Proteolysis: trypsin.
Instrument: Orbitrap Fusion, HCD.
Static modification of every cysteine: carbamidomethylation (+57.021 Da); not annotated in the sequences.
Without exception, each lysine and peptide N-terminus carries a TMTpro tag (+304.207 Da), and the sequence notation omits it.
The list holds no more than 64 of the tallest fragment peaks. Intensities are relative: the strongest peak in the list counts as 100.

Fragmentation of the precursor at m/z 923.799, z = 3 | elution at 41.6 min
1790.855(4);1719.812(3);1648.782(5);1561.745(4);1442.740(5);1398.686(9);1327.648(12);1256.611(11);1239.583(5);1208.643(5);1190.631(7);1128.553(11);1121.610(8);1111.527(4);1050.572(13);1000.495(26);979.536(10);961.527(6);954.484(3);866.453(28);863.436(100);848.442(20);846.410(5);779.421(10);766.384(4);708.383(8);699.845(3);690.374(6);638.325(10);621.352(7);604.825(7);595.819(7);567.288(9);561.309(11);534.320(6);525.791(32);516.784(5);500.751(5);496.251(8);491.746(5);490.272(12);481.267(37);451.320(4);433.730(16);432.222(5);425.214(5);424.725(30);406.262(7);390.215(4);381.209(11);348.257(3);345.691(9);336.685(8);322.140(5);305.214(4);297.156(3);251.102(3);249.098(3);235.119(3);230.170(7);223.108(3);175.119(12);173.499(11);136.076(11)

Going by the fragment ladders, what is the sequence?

Taking the precursor at m/z 923.799 with its charge of 3+, we get a neutral mass of 2768.375 Da.

Stepping through the y ions from the C-terminus, beginning from water plus a proton (19.018):
y1 175.119: +156.101 = R
y3 425.214: +250.095 = possibly S + Y
y4 496.251: +71.037 = A
y5 567.288: +71.037 = A
y6 638.325: +71.037 = A
y7 766.384: +128.059 = Q
y8 863.436: +97.052 = P
y9 1000.495: +137.059 = H
y10 1128.553: +128.058 = Q
y11 1256.611: +128.058 = Q
y12 1327.648: +71.037 = A
y13 1398.686: +71.038 = A
y14 1561.745: +163.059 = Y
y15 1648.782: +87.037 = S
y16 1719.812: +71.030 = A
y17 1790.855: +71.043 = A
The last y ion falls 978.53 short of MH+, which corresponds to a gap, left open

Beginning at a proton (1.007), read the b ions from the N-terminus:
b1 406.262: +405.255 = T with the terminal +304.21
b2 534.320: +128.058 = Q
b3 621.352: +87.032 = S
b4 708.383: +87.031 = S
b5 779.421: +71.038 = A
b6 866.453: +87.032 = S
b7 979.536: +113.083 = L/I
b8 1050.572: +71.036 = A
b9 1121.610: +71.038 = A
b10 1208.643: +87.033 = S
b12 1442.740: +234.097 = possibly A + Y, or F + S, or H + P

Combined: TQSSASLAASYAAQQHPQAAA[250.095 Da]R. These steps give only the mass of each gap. L stands for leucine or isoleucine, which have the same mass.

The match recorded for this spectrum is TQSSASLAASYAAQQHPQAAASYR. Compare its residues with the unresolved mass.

SY accounts for the 250.095 gap (calc. 250.095).
Whole peptide: calculated 2768.380 Da, measured 2768.375.

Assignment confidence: very strong, 99%
Ion assignments: 136.076 is imm Y | 175.119 is y1+ | 223.108 is SY-CO internal | 235.119 is HP internal | 251.102 is SY internal | 297.156 is PQA internal | 305.214 is intact tag | 322.140 is ASY internal | 406.262 is b1+ | 425.214 is y3+ | 432.222 is y8++ | 491.746 is y9-H2O++ | 496.251 is y4+ | 500.751 is y9++ | 534.320 is b2+ | 567.288 is y5+ | 621.352 is b3+ | 638.325 is y6+ | 690.374 is b4-H2O+ | 699.845 is y13++ | 708.383 is b4+ | 766.384 is y7+ | 779.421 is b5+ | 846.410 is y8-NH3+ | 848.442 is b6-H2O+ | 863.436 is y8+ | 866.453 is b6+ | 961.527 is b7-H2O+ | 979.536 is b7+ | 1000.495 is y9+ | 1050.572 is b8+ | 1111.527 is y10-NH3+ | 1121.610 is b9+ | 1128.553 is y10+ | 1190.631 is b10-H2O+ | 1208.643 is b10+ | 1239.583 is y11-NH3+ | 1256.611 is y11+ | 1327.648 is y12+ | 1398.686 is y13+ | 1442.740 is b12+ | 1561.745 is y14+ | 1648.782 is y15+ | 1719.812 is y16+ | 1790.855 is y17+